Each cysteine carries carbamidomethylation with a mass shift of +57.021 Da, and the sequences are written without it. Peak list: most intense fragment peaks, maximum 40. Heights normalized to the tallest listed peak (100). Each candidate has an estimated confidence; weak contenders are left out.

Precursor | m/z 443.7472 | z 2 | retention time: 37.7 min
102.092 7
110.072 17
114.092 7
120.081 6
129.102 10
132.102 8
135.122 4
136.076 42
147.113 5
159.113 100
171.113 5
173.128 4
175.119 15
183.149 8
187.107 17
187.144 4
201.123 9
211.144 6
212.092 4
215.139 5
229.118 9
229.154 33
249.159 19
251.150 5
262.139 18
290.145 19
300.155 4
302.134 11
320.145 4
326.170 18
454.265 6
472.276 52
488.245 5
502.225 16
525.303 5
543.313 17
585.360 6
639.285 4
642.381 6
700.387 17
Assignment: TAELPLDK
ID confidence: very high, 98%
PTMs: none
Chemical formula: C39H67N9O14
Monoisotopic mass: 885.4807 Da
Precursor error: -1.0 ppm
Intensity explained: 19%
Neutral mass: 885.480 Da
Order taken from the database: T1-E3, P5-L6
Marked peaks: 472.276: y(4), 262.139: y(2), 302.134: b(3), 129.102: y(1)-H2O, 585.360: y(5), 454.265: y(4)-H2O, 147.113: y(1)

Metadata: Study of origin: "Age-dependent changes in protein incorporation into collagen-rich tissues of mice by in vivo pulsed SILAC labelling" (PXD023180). The sample comes from Mus musculus. The sample: treatment: pulsed SILAC heavy lysine diet. Proteolysis: trypsin. Fragmentation used: HCD.